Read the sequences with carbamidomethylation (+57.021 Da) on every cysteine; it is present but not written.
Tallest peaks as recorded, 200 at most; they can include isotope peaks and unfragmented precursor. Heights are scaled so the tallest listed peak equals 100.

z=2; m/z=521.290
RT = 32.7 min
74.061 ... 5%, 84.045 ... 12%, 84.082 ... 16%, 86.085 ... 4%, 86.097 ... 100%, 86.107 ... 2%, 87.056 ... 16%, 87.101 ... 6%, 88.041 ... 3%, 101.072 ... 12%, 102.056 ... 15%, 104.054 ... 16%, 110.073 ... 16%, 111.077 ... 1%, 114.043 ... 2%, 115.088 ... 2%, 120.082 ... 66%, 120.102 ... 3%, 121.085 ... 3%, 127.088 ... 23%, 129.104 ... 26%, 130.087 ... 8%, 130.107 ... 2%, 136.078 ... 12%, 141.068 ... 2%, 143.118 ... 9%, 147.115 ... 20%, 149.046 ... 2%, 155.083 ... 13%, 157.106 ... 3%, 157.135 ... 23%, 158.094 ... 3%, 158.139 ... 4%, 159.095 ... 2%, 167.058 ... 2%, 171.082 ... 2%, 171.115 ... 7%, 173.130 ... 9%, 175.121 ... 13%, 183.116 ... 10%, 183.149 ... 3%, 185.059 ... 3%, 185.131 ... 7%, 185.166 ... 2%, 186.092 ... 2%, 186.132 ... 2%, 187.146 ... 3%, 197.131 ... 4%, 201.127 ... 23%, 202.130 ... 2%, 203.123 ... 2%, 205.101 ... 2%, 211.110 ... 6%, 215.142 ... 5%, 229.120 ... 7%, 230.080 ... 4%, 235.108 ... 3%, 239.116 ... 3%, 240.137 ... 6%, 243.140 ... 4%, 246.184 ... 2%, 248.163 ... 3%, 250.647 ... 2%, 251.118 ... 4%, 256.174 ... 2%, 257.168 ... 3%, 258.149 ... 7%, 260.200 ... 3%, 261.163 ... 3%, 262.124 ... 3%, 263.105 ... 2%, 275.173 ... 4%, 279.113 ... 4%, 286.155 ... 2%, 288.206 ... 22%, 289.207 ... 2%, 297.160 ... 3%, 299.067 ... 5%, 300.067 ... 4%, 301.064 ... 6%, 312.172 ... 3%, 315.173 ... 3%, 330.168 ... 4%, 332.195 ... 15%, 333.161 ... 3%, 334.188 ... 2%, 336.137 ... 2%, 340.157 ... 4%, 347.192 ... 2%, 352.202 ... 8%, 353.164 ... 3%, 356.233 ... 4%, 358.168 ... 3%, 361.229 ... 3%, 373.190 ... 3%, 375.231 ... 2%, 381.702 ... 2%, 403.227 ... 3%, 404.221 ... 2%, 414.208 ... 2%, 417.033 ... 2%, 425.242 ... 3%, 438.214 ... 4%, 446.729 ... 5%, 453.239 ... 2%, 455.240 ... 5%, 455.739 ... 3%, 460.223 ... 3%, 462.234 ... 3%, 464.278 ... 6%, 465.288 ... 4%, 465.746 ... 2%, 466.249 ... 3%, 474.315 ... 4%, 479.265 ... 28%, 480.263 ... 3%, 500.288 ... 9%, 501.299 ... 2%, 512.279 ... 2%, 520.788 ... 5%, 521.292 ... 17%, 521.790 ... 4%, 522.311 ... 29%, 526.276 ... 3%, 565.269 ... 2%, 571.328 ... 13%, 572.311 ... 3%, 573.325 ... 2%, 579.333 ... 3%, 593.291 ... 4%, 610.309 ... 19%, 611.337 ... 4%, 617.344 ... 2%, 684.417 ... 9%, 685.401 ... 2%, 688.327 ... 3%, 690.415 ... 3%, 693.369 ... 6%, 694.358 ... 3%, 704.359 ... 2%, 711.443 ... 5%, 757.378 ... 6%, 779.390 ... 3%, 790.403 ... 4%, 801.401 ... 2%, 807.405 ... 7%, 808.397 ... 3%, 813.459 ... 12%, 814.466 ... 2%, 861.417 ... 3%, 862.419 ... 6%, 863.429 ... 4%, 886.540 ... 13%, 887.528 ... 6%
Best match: EVEIAPDIR
Confidence: probable
Theoretical neutral mass: 1040.5502 Da
Share of listed intensity explained: 29%
Bonds covered: 7 of 8
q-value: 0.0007
Protein: Protein RRP5 homolog (PDCD11, Q14690)
Protein positions: 1167-1175
Neutral mass: 1040.565 Da
Specificity: one end was not made by the enzyme
Order taken from the database: E1-V2
Assigned peaks: Imm-L/I (86.097), a2 (201.127), y2 (288.206), parent^2 (521.292), a1 (102.056), y5 (571.328), y1 (175.121), y7 (813.459), Imm-E-H2O (84.045), y4 (500.288), y6 (684.417), b2 (229.120), Imm-L/I M+1 (87.101), b2-H2O (211.110), b3-H2O (340.157), parent^2 M+1 (521.790), a3 (330.168), b3 (358.168), Imm-D (88.041), y3 (403.227), y1-NH3 (158.094), b4-H2O (453.239), y2 M+1 (289.207), y4^2 (250.647), y7 M+1 (814.466), parent-H2O^2 (512.279), a2 M+1 (202.130)

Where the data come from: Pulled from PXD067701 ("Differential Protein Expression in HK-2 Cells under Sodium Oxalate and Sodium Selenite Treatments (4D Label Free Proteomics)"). Taxon: Homo sapiens. Recorded for this sample: strain: HK-2; material: cells; treatment: sodium oxalate. The digestion used trypsin. The fragmentation method was HCD, and the measurements were made on Q Exactive.